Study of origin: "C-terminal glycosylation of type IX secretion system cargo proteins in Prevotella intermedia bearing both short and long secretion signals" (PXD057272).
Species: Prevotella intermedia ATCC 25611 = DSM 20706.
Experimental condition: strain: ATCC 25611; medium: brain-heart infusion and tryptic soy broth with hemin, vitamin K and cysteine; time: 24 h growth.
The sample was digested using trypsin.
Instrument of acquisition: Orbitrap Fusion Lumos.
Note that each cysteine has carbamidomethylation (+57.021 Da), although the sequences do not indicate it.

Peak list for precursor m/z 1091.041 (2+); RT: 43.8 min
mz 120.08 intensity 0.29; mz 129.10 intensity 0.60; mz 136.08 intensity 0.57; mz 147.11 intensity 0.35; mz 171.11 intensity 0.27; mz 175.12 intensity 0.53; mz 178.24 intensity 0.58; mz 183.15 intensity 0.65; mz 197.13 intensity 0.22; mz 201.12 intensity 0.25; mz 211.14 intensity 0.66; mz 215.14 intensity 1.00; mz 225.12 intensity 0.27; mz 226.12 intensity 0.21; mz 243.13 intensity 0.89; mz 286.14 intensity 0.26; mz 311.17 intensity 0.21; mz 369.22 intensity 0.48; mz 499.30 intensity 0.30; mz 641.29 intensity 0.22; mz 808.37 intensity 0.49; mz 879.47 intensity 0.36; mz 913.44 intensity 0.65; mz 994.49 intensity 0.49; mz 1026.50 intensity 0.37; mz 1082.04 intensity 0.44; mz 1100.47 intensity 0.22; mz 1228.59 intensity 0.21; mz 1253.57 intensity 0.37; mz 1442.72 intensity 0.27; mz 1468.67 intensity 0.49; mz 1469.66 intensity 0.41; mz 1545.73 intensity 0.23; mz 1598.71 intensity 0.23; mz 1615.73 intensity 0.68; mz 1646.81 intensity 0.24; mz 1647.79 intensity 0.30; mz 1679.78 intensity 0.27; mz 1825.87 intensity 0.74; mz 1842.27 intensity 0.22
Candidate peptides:
1. EIIPIFSQSGDDRYLNADK (prob. 99%)
PTMs: none
Monoisotopic mass: 2180.0750 Da
Matched intensity: 62%
Neutral mass: 2180.067 Da
Order not fixed by the main ion series: E1-I2, P4-I5, S7-Q8, S9-D11, R13-D18
Assignments: immonium F (120.08), y1-H2O (129.10), immonium Y (136.08), y1 (147.11), int IP-CO (183.15), int IP (211.14), a2 (215.14), b2-H2O (225.12), b2 (243.13), y14^2 (808.37), y7 (879.47), y16^2 (913.44), y8 (994.49), precursor-H2O^2 (1082.04), y11 (1253.57), y13 (1468.67), y14-NH3 (1598.71), y14 (1615.73), y16 (1825.87)